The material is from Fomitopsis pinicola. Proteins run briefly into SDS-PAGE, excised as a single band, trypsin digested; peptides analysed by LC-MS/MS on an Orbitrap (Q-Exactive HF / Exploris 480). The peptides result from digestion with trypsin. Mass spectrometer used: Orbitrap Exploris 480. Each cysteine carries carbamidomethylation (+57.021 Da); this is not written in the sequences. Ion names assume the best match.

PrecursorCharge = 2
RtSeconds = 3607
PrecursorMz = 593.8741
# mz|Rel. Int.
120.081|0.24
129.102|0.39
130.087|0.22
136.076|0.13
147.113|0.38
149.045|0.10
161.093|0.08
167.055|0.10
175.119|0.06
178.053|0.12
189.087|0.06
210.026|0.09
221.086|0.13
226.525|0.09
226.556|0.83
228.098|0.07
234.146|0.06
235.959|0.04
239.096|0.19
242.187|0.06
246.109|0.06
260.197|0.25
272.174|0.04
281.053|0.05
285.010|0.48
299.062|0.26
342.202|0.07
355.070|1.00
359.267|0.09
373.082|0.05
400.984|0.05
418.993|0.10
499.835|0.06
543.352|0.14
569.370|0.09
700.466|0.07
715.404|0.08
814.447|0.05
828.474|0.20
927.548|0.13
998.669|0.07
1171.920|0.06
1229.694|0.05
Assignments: y1 +K at 147.113, y2 +L at 260.197, y3 +V at 359.267, y6 +DLL at 700.466, y9 +GIK at 998.669, y9(2+) at 499.835, y10(2+) +S at 543.352, b2 +TS at 189.087, b3 +G at 246.109, b7 at 715.404, b8 +L at 828.474, b9 +V at 927.548, y1-H2O at 129.102, y1-NH3 at 130.087, y2-H2O at 242.187, b3-H2O at 228.098, a2 at 161.093, DLL internal at 342.202
Ranked matches: {"TSGIKDLLVLK": "99%"}
Chemical formula: C54H99N13O16; Precursor error: +0.3 ppm; Intensity explained: 36%; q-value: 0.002; Neutral mass: 1185.734 Da; Order not shown by the fragments: I4-K5, D6-L7